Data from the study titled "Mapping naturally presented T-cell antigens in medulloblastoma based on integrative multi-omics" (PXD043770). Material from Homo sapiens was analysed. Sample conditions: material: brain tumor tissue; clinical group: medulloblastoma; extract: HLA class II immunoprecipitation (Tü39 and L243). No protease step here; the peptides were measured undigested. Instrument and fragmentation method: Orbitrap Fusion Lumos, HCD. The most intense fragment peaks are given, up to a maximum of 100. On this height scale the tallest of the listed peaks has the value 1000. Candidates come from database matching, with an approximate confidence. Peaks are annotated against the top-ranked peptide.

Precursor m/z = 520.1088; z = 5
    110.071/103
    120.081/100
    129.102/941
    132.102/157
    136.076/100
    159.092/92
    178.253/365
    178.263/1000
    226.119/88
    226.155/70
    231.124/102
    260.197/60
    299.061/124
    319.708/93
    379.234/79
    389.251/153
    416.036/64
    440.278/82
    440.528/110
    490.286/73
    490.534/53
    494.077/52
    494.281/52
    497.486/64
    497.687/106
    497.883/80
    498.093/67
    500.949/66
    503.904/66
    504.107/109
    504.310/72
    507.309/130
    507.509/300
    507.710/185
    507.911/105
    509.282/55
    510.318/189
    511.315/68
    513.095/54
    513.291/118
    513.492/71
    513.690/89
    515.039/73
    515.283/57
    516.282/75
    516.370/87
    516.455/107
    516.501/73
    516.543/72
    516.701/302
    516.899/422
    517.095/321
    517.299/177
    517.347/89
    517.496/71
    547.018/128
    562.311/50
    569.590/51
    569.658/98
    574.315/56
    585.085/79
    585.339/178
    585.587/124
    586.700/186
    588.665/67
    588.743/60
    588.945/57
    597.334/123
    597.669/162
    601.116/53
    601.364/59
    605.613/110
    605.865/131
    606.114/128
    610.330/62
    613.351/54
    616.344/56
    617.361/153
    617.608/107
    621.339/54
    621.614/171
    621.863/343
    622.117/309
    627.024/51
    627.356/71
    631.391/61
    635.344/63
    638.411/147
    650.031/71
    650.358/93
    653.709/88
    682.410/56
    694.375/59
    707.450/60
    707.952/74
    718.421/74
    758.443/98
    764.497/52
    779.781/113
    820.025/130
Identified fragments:
mz,ion
110.07,imm. H
132.10,y1+
159.09,imm. W
260.20,y2+
319.71,b6++
379.23,b7-H2O++
507.31,precursor-CH4SO^5
507.51,precursor-CH4SO^5 isotope
507.71,precursor-CH4SO^5 2nd isotope
507.91,precursor-CH4SO^5 3rd isotope
510.32,b5+
516.70,precursor-NH3^5
516.90,precursor-NH3^5 isotope
517.10,precursor-NH3^5 2nd isotope
517.30,precursor-NH3^5 3rd isotope
547.02,b15+++
635.34,y5+
638.41,b6+
653.71,y16+++
707.45,b13++
707.95,b13++ isotope
758.44,b7-NH3+
779.78,b20+++
820.03,b15++
Peptide matches:
* ARGPKKHLKRVAAPKHWM[+15.9949]LDKL [fairly confident]
Modified residues: oxidation on M18
Formula: C118H198N38O26S
Error: +0.6 ppm
Order not fixed by the main ion series: A1-K5, H7-A13, P14-K15, H16-W17, M18-D20